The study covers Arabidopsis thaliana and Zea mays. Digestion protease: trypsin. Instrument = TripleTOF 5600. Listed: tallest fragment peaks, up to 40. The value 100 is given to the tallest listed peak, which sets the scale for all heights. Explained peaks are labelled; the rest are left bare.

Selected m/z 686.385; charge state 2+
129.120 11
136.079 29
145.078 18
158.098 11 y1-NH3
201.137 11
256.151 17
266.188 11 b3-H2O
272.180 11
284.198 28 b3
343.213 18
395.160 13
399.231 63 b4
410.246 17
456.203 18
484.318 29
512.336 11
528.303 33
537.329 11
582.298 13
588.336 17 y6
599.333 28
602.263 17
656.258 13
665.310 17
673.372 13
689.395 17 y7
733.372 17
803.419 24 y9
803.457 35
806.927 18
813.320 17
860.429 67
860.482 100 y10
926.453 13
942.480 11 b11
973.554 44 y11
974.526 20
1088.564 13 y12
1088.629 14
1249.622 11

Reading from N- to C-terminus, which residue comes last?
Arginine (R)

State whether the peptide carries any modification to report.
No reportable modification.

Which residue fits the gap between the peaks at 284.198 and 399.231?
Spacing 115.033 -> aspartate (D), residue mass 115.027.

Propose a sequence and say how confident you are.
LGLDIGGGTGTLAAR
Confidence in the match: very high

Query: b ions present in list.
b3, b4 and b11.

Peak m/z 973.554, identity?
The peak at m/z 973.554 belongs to y11, i.e. the last 11 residues (IGGGTGTLAAR), charge 1+.

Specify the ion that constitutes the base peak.
The peak at m/z 860.482 is y10: the last 10 residues (GGGTGTLAAR), charge 1+.